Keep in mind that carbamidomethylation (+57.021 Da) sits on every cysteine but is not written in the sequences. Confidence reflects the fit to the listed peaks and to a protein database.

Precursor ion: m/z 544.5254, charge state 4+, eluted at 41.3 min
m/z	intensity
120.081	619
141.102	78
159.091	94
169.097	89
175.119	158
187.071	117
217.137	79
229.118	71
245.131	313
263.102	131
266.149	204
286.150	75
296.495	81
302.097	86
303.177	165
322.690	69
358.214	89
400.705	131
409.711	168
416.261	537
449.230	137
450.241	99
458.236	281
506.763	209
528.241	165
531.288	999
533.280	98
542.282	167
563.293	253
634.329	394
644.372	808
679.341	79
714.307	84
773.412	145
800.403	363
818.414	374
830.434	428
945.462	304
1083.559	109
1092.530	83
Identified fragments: 175.119: y1 +R, 303.177: y2 +Q, 416.261: y3 +L, 531.288: y4 +D, 266.149: y4^2, 644.372: y5 +L, 322.690: y5^2, 773.412: y6 +E, 830.434: y7 +G, 945.462: y8 +D, 1092.530: y9 +F, 679.341: y12^2 +PPA, 169.097: b2 +AP, 563.293: b6, 634.329: b7 +A, 818.414: b9 +PS, 409.711: b9^2, 458.236: b10^2 +P, 506.763: b11^2 +P, 1083.559: b12 +A, 542.282: b12^2, 286.150: y2-17, 800.403: b9-18, 400.705: b9-18^2, 449.230: b10-18^2, 533.280: b12-18^2, 141.102: a2, 187.071: internal GE, 229.118: internal LD, 263.102: internal FD, 302.097: internal DGE, 528.241: internal PPAFD, 120.081: imm. F
Suggested sequence: APSGHLAPSPPAFDGELDLQR, probability 0.99
Protein: Zinc finger protein 219 (ZNF219, Q9P2Y4)
Species: Homo sapiens
Measured neutral mass: 2174.072 Da

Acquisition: Taxon: Homo sapiens. Protease for the digest: trypsin. Peptide fragmentation: HCD.